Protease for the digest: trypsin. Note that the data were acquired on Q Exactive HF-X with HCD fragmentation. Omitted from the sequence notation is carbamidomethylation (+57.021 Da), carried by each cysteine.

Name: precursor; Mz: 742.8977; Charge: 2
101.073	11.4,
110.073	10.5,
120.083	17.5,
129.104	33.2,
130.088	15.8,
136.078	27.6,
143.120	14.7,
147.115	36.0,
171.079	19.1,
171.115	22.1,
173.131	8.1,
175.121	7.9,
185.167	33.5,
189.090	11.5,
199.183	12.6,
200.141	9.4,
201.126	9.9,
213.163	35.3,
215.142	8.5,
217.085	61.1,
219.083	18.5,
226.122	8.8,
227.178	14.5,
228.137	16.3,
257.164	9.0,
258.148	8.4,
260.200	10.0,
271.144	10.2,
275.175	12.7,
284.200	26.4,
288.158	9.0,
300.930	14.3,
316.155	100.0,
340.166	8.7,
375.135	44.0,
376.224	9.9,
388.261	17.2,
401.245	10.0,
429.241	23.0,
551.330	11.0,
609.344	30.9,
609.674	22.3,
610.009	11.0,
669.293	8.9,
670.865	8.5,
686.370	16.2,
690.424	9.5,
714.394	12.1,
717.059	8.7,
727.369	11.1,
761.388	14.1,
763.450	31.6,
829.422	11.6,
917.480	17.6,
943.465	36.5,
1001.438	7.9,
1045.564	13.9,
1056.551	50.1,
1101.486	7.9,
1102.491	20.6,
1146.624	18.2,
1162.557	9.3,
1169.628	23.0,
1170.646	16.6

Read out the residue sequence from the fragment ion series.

With a charge of 2+, the precursor at m/z 742.8977 amounts to 1483.781 Da as a neutral molecule.

The y ladder begins at 19.018 (water plus a proton) and is read from the C-terminus:
y1 147.115: +128.097 = K
y2 275.175: +128.060 = Q
y3 388.261: +113.086 = L/I
y4 551.330: +163.069 = Y
y5 714.394: +163.064 = Y
y6 829.422: +115.028 = D
y7 943.465: +114.043 = N
y8 1056.551: +113.086 = L/I
y9 1169.628: +113.077 = L/I
Mass difference, last y ion to MH+: 315.16 = residues left unassigned

b ladder (N-terminus first), start = proton (1.007):
b2 217.085: +216.078 = maybe D + T, or E + S; order not shown
b3 316.155: +99.070 = V
b4 429.241: +113.086 = L/I

That gives [216.078]VLLNDYYLQK; these steps do not settle the rest. Each L may be isoleucine.

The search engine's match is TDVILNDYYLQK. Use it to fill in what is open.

- TD: calculated 216.075, observed 216.078
Total: 1483.756 Da calculated, 1483.781 Da from the precursor.

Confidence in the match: firm, 99%
Peak identities: 101.073 is immonium Q; 129.104 is y1-H2O; 130.088 is y1-NH3; 136.078 is immonium Y; 147.115 is y1; 189.090 is a2; 217.085 is b2; 257.164 is y2-H2O; 258.148 is y2-NH3; 275.175 is y2; 288.158 is a3; 316.155 is b3; 388.261 is y3; 401.245 is a4; 429.241 is b4; 551.330 is y4; 714.394 is y5; 829.422 is y6; 943.465 is y7; 1056.551 is y8; 1169.628 is y9